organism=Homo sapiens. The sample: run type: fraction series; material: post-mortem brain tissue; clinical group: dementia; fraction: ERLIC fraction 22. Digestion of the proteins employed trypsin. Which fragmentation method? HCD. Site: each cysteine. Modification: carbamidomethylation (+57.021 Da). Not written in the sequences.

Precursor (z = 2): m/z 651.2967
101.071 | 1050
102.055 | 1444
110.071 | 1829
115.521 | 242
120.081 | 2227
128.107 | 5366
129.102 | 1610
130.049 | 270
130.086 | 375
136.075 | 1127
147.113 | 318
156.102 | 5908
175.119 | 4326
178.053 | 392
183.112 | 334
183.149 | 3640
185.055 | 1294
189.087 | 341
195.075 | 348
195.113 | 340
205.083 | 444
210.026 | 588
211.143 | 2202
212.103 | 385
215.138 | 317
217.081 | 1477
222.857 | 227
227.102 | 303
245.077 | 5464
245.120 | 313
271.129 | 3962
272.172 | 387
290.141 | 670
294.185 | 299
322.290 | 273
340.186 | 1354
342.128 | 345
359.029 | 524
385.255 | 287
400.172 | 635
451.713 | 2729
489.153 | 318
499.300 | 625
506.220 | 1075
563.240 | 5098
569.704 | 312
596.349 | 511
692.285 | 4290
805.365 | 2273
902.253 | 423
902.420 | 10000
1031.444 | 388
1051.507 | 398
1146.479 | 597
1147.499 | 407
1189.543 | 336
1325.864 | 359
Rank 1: [Acetyl]-IDEPLEGSEDR - 99%
Modified residues: acetylation on the N-terminus
Mass error: +0.4 ppm
Protein match: Heterogeneous nuclear ribonucleoprotein K (HNRNPK, P61978)
Residues: 423-433
Organism: Homo sapiens
Residues the ladder does not order: S8-D10
Labelled peaks: y8 at 902.420 | b1 at 156.102 | DE internal at 245.077 | a1 at 128.107 | y5 at 563.240 | y1 at 175.119 | y6 at 692.285 | b2 at 271.129 | PL-28 internal at 183.149 | y8^2 at 451.713 | y7 at 805.365 | PL internal at 211.143 | SE internal at 217.081 | immonium E at 102.055 | EPL internal at 340.186 | y4 at 506.220 | b3 at 400.172 | y10 at 1146.479 | DEP internal at 342.128 | SE-28 internal at 189.087 | EP internal at 227.102